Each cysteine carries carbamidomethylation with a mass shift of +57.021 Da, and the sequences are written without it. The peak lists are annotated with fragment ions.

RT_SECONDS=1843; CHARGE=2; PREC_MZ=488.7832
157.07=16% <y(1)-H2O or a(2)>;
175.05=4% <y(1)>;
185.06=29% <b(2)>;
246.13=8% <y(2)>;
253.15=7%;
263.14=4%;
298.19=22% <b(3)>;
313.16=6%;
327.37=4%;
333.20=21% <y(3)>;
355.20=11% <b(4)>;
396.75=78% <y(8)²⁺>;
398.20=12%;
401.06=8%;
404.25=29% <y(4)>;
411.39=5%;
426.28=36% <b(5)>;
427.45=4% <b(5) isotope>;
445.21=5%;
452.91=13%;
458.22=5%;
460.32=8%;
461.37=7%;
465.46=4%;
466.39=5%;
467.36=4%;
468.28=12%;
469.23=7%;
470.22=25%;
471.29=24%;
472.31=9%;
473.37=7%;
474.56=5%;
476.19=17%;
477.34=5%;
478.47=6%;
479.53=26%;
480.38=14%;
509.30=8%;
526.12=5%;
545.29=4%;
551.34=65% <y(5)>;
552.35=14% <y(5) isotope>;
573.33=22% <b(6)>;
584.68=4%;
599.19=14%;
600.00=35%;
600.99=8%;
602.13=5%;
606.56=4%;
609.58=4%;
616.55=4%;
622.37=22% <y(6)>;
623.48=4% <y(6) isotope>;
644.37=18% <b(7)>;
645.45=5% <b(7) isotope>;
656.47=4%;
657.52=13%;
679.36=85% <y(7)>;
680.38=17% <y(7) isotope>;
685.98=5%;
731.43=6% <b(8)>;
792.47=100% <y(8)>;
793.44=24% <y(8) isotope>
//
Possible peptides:
1. AILGAFASAR	0.99
Elemental formula: C44H73N13O12
Calculated mass: 975.5502 Da
Precursor error: +1.7 ppm
Backbone bonds with an ion: 8 of 9
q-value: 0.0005
Protein: Probable arabinosyltransferase B (embB, P9WNL7)
Residues: 15-24
Taxon: Mycobacterium tuberculosis

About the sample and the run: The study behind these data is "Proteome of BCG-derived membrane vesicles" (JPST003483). Organism: Mycobacterium tuberculosis variant bovis BCG. The proteomes of membrane vesicles (extracellular vesicles) from Mycobacterium bovis BCG were compared between two culture conditions: static culture in Sauton's medium, used for vaccine production, and planktonic culture in Mueller-Hinton II broth. Two samples came from each condition. The proteins underwent trypsin digestion. The experiment used LTQ Orbitrap Velos Pro as its mass spectrometer. Low-resolution MS/MS; allow 0.5 m/z on fragment masses.